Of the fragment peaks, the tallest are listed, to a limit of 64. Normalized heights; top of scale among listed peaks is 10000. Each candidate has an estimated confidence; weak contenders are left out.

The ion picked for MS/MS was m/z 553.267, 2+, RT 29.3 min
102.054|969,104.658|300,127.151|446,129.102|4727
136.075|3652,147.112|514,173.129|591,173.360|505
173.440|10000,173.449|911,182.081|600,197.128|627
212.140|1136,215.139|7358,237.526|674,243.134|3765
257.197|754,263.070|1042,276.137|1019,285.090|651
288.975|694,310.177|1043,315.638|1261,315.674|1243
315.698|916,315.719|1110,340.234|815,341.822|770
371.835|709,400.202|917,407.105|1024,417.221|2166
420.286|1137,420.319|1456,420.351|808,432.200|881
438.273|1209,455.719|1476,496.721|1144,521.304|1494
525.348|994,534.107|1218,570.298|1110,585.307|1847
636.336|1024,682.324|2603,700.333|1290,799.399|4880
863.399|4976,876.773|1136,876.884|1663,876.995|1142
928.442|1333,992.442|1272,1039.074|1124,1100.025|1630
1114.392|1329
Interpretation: LEYDM[Oxidation]KKY
Certainty: firm, 99%
Close rivals: none
Explained intensity: 44%; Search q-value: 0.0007; Organism: Homo sapiens; Precursor neutral mass: 1104.519 Da
Annotated peaks: immonium E = 102.054; immonium Y = 136.075; y1 = 182.081; a2 = 215.139; b2 = 243.134; y2 = 310.177; y6-CH4SO²⁺ = 400.202; y6²⁺ = 432.200; y3 = 438.273; y7²⁺ = 496.721; y4 = 585.307; y5-CH4SO = 636.336; y5-H2O = 682.324; y5 = 700.333; y6-CH4SO = 799.399; y6 = 863.399; y7-CH4SO = 928.442; y7 = 992.442

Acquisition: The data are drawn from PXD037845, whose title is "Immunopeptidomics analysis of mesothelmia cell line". The origin of the sample is Homo sapiens. Sample preparation did not include digestion with a protease. The data come from Orbitrap Fusion.